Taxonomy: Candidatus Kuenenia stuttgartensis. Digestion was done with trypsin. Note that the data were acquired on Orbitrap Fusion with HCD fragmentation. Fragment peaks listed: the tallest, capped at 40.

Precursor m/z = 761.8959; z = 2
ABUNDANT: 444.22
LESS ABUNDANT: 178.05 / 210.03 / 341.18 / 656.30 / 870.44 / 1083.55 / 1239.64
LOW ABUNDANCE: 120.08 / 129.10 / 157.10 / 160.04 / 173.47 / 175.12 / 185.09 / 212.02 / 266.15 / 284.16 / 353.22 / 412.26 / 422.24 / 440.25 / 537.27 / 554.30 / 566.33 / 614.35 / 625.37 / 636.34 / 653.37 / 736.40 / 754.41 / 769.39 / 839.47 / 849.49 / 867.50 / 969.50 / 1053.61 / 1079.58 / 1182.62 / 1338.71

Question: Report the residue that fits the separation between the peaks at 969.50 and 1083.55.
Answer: Observed 114.05, residue mass 114.04, matched to asparagine (N).

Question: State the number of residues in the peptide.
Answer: 15 residues long.

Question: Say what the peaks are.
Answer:
- 175.12: y1
- 444.22: y4
- 656.30: y6
- 769.39: y7
- 870.44: y8
- 969.50: y9
- 1083.55: y10
- 1182.62: y11
- 1239.64: y12
- 1338.71: y13
- 185.09: b2
- 284.16: b3
- 341.18: b4
- 440.25: b5
- 554.30: b6
- 653.37: b7
- 754.41: b8
- 867.50: b9
- 1079.58: b11
- 266.15: b3-H2O
- 422.24: b5-H2O
- 537.27: b6-NH3
- 636.34: b7-NH3
- 736.40: b8-H2O
- 849.49: b9-H2O
- 157.10: a2
- 412.26: a5
- 625.37: a7
- 353.22: int PVGV
- 566.33: int PVGVNV

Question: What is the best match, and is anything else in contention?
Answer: SPVGVNVTIPDPGDR, 99%

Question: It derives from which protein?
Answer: Uncharacterized protein (KsCSTR_19140, Q1Q2F1, Kuenenia stuttgartiensis), residues 68 to 82.